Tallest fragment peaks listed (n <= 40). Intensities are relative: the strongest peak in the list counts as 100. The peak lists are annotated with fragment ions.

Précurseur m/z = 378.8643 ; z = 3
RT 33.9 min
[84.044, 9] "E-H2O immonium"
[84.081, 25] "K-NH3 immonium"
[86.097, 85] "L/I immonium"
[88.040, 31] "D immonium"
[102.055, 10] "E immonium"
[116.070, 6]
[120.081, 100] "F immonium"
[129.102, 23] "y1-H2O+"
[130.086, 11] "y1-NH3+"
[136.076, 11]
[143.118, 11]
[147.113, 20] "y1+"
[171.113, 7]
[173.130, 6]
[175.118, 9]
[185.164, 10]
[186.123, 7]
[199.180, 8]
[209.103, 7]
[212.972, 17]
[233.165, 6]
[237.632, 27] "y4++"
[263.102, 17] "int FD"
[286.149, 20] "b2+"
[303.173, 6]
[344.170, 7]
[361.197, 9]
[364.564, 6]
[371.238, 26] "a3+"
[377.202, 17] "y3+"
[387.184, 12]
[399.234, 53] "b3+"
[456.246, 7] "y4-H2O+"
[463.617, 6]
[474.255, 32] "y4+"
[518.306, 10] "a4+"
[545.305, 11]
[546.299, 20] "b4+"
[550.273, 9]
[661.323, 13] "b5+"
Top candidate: REIFDPTEK
Match probability: 99%
Modified residues: none
Formula: C50H79N13O17
Calculated monoisotopic mass: 1133.5717 Da
Mass error: -0.5 ppm
Matched intensity: 76%
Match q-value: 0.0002
Species: Bos taurus
Precursor neutral mass: 1133.571 Da
Order not shown by the fragments: R1-E2, T7-E8

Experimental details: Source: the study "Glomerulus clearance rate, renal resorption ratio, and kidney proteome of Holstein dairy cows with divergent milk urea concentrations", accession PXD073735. Taxon: Bos taurus. Sample details: strain: German Holstein; material: kidney cortex and medulla; medium: total mixed ration, 15% crude protein. Cleavage enzyme: trypsin. Spectra from Q Exactive HF.